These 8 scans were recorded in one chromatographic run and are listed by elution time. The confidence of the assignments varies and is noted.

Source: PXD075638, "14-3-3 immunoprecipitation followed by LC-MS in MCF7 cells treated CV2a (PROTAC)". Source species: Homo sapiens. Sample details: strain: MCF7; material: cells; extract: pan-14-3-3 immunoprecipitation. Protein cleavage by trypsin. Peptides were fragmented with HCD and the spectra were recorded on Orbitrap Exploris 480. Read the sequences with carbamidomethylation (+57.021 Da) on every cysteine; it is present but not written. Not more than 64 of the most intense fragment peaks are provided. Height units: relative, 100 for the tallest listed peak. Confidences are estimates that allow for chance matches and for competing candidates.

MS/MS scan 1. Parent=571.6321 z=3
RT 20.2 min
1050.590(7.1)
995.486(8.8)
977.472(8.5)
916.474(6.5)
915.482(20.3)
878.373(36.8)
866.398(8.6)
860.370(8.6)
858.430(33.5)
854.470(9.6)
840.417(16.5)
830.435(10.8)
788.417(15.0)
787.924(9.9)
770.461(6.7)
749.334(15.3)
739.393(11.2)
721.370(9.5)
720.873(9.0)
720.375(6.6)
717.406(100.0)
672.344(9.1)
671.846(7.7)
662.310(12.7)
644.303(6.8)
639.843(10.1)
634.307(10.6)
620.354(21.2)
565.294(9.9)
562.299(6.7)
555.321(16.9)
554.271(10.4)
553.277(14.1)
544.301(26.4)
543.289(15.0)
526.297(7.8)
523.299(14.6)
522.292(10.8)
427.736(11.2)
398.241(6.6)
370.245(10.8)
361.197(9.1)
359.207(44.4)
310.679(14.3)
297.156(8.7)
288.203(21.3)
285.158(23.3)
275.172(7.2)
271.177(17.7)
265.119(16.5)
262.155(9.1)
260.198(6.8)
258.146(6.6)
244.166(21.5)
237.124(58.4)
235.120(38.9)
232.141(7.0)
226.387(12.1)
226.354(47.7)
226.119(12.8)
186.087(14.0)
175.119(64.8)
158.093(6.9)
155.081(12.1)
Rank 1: HPGAAPMPVHPPPPGPR as its M+1 isotope - 0.99
Modified residues: none
Observed mass: 1711.874 Da (M+1 peak)
Peak annotations:
| m/z | ion |
|---|---|
| 155.081 | int PG |
| 158.093 | y1-NH3 |
| 175.119 | y1 |
| 226.119 | int PGA |
| 235.120 | b2 |
| 262.155 | y5++ |
| 297.156 | int PGAA |
| 310.679 | y6++ |
| 359.207 | y7++ |
| 427.736 | y8++ |
| 523.299 | y5 |
| 565.294 | parent-H2O+++ |
| 620.354 | y6 |
| 639.843 | y12++ |
| 644.303 | b7-H2O |
| 662.310 | b7 |
| 717.406 | y7 |
| 720.873 | b15++ |
| 721.370 | b15++ iso1 |
| 739.393 | y15++ |
| 787.924 | y16++ |
| 830.435 | a9 |
| 840.417 | b9-H2O |
| 854.470 | y8 |
| 858.430 | b9 |
| 977.472 | b10-H2O |
| 995.486 | b10 |
| 1050.590 | y10 |

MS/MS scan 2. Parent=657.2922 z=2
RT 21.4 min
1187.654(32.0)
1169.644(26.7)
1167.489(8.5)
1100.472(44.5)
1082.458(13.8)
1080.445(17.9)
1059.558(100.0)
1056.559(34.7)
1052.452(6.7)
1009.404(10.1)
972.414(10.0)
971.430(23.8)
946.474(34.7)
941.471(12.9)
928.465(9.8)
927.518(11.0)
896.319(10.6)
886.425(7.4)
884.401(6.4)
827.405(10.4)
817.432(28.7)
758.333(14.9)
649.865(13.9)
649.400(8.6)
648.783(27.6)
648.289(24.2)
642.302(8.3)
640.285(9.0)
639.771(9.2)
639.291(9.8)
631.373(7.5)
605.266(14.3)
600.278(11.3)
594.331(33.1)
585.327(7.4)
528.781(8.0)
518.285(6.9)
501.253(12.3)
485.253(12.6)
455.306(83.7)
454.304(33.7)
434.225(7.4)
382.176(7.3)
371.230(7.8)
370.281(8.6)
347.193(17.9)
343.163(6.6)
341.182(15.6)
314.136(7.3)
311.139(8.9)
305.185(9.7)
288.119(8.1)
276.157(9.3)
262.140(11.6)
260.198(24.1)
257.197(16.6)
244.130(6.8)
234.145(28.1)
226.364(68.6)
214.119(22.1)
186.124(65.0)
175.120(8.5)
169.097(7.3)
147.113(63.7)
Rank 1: NVESGEEELASK plus a sodium ion in place of a proton (+21.982 Da), site not determined - 0.90
Observed mass: 1312.570 Da
Peak annotations:
| m/z | ion |
|---|---|
| 147.113 | y1 |
| 186.124 | a2 |
| 214.119 | b2 |
| 234.145 | y2 |
| 305.185 | y3 |
| 343.163 | b3 |
| 600.278 | y11++ |
| 648.289 | parent-H2O++ |
| 648.783 | parent-NH3++ |
| 884.401 | y8 |
| 896.319 | b8 |
| 971.430 | y9 |
| 1009.404 | b9 |
| 1052.452 | a10 |
| 1080.445 | b10 |
| 1082.458 | y10-H2O |
| 1100.472 | y10 |
| 1167.489 | b11 |

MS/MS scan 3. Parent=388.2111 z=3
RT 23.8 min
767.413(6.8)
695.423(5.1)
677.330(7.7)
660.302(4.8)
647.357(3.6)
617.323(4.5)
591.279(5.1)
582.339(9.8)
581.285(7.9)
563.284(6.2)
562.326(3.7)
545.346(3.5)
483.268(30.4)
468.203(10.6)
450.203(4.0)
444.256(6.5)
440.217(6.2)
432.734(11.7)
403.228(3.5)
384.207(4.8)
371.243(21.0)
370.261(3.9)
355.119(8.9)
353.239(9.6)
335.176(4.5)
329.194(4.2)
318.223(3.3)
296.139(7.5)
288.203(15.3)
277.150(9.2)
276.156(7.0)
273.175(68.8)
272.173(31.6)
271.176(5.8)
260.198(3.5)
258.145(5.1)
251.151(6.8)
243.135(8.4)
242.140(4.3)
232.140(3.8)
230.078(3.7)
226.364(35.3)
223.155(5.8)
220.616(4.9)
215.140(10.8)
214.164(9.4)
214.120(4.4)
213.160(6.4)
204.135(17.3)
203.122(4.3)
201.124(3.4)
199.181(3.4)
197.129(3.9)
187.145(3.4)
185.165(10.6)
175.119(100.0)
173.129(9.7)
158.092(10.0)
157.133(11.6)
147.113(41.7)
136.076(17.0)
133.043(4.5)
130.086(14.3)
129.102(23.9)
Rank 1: GCHLLVAT[Dehydrated]PGR - 0.85
Modified residues: dehydration on T8
Observed mass: 1161.611 Da
Peak annotations:
| m/z | ion |
|---|---|
| 133.043 | immonium C(cam) |
| 158.092 | y1-NH3 |
| 175.119 | y1 |
| 232.140 | y2 |
| 242.140 | y5++ |
| 329.194 | y3 |
| 355.119 | b3 |
| 468.203 | b4 |
| 483.268 | y5 |
| 563.284 | b5-H2O |
| 581.285 | b5 |
| 582.339 | y6 |
| 695.423 | y7 |

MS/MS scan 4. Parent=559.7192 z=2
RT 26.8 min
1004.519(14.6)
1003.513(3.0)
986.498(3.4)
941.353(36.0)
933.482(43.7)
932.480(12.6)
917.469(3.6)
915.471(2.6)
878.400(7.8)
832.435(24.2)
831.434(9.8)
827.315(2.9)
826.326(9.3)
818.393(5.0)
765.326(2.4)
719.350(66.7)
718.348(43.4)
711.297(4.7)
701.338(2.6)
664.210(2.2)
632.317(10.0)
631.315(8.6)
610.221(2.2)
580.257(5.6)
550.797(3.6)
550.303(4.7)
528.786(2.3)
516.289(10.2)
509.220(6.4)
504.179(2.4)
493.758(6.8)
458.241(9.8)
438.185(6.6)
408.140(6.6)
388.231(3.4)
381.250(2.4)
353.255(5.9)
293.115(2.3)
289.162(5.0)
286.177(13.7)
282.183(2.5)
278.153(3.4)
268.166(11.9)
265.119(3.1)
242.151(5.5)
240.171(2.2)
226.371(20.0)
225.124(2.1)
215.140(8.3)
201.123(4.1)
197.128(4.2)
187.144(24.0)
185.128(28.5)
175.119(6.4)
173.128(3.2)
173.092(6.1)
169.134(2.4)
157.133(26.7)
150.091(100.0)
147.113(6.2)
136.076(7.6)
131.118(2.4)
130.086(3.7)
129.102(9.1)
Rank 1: unidentified
Observed mass: 1117.424 Da

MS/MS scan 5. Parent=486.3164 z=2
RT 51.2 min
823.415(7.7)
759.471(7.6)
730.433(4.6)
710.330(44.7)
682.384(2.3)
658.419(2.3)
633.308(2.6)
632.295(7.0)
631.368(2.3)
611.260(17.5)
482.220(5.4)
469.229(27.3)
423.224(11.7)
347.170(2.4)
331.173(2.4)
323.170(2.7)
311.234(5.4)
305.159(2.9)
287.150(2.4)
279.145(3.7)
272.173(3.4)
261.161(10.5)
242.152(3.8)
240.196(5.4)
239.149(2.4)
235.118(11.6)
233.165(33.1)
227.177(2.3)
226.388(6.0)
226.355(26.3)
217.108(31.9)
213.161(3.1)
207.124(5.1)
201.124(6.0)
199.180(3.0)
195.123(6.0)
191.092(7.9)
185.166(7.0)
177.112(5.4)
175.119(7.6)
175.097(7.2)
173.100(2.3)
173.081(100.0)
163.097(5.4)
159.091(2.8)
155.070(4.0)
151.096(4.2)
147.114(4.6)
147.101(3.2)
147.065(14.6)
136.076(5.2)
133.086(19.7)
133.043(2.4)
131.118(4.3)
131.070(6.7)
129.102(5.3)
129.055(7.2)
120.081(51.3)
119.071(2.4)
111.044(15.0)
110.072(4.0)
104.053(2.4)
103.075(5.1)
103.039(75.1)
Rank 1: no confident match
Observed mass: 970.618 Da

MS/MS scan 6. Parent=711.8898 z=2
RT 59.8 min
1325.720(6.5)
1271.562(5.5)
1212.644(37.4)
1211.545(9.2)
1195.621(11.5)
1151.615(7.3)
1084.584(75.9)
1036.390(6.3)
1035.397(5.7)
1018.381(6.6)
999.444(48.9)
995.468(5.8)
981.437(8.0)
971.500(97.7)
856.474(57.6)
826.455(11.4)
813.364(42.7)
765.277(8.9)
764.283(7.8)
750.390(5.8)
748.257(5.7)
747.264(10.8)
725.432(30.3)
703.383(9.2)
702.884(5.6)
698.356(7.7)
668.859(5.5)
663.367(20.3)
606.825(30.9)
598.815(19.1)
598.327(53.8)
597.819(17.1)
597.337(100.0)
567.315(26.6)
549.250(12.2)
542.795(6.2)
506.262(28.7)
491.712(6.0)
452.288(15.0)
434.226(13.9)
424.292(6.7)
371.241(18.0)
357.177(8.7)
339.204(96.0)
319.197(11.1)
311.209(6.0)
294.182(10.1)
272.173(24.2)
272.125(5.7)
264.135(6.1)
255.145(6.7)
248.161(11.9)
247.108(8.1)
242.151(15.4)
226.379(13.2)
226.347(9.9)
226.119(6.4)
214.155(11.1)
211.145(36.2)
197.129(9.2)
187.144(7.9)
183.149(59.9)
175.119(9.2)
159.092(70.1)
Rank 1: PLQIDMKPEVPR - 0.99
Modified residues: none
Observed mass: 1421.765 Da
Peak annotations:
| m/z | ion |
|---|---|
| 175.119 | y1 |
| 183.149 | a2 |
| 197.129 | int VP |
| 211.145 | b2 |
| 214.155 | int LQ-CO |
| 242.151 | int LQ |
| 255.145 | y2-NH3 |
| 272.173 | y2 |
| 311.209 | a3 |
| 339.204 | b3 |
| 357.177 | int QID |
| 371.241 | y3 |
| 424.292 | a4 |
| 452.288 | b4 |
| 542.795 | y9++ |
| 567.315 | b5 |
| 597.337 | y5 |
| 597.819 | y10-H2O++ |
| 606.825 | y10++ |
| 663.367 | y11++ |
| 698.356 | b6 |
| 702.884 | parent-H2O++ |
| 703.383 | parent-NH3++ |
| 725.432 | y6 |
| 826.455 | b7 |
| 856.474 | y7 |
| 971.500 | y8 |
| 1084.584 | y9 |
| 1151.615 | b10 |
| 1195.621 | y10-NH3 |
| 1212.644 | y10 |
| 1325.720 | y11 |

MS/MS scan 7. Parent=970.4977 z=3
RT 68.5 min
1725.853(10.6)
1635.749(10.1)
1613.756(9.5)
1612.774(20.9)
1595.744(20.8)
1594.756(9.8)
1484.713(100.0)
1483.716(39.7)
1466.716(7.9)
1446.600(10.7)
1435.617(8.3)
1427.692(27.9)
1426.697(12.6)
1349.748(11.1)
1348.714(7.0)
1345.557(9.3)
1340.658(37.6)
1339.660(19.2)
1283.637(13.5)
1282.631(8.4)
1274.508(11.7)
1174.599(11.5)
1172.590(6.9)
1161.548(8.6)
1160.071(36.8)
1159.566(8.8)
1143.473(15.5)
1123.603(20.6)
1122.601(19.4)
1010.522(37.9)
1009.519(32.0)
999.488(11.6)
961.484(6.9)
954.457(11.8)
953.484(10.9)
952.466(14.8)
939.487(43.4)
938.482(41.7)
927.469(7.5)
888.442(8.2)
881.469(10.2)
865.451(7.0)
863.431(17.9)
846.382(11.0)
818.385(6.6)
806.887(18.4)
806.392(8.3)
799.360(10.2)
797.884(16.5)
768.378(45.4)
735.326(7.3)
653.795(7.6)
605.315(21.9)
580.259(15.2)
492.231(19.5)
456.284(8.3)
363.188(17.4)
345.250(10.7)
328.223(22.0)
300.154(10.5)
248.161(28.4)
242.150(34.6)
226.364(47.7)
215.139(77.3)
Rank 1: none found
Observed mass: 2908.471 Da

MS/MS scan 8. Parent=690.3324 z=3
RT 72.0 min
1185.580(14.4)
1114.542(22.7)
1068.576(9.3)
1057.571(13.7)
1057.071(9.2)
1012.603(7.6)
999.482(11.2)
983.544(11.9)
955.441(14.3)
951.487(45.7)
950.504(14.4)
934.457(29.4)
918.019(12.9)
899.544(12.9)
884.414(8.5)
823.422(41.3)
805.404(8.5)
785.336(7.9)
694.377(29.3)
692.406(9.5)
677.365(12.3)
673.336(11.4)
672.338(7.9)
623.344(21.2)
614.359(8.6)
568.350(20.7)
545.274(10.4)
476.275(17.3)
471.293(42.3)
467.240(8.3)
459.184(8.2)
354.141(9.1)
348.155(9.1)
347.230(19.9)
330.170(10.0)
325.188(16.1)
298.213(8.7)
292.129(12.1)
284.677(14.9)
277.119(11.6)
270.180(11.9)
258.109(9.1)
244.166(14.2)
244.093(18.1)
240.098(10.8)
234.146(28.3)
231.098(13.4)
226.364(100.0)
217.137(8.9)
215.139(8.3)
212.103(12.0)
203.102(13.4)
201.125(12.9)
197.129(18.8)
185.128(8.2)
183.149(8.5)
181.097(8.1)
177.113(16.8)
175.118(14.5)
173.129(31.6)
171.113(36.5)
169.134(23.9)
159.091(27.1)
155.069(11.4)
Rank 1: GIVDQS[Formyl]QQAYQEAFEISK - 0.80
Observed mass: 2067.975 Da
Peak annotations:
| m/z | ion |
|---|---|
| 171.113 | b2 |
| 234.146 | y2 |
| 270.180 | b3 |
| 330.170 | int EIS |
| 347.230 | y3 |
| 348.155 | int EAF |
| 467.240 | y8-H2O++ |
| 476.275 | y4 |
| 623.344 | y5 |
| 694.377 | y6 |
| 805.404 | y7-H2O |
| 823.422 | y7 |
| 884.414 | b8 |
| 934.457 | y8-NH3 |
| 951.487 | y8 |
| 955.441 | b9 |
| 1114.542 | y9 |
| 1185.580 | y10 |